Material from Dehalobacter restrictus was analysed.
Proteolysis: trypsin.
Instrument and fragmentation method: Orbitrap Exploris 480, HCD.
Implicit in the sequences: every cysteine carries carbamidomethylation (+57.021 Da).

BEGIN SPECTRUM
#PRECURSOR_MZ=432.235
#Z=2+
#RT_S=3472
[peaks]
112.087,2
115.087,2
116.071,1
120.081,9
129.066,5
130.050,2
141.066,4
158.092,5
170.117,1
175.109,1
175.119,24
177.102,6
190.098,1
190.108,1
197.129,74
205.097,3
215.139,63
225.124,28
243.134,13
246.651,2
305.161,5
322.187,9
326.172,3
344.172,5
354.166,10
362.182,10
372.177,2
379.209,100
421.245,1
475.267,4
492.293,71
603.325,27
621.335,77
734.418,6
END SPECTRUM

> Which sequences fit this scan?
ELELGFR - 0.99

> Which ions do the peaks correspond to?
112.09 [Imm-R-17]; 120.08 [Imm-F]; 158.09 [y1-17]; 175.12 [y1]; 177.10 [int(GF-28)]; 205.10 [int(GF)]; 215.14 [a2]; 225.12 [b2-18]; 243.13 [b2]; 246.65 [y4^2+]; 305.16 [y2-17]; 322.19 [y2]; 354.17 [b3-18]; 362.18 [y3-17]; 372.18 [b3]; 379.21 [y3]; 475.27 [y4-17]; 492.29 [y4]; 603.33 [y5-18]; 621.34 [y5]; 734.42 [y6]

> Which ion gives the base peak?
The ion y3 gives the peak at m/z 379.209; it corresponds to the last 3 residues (GFR), charge 1+.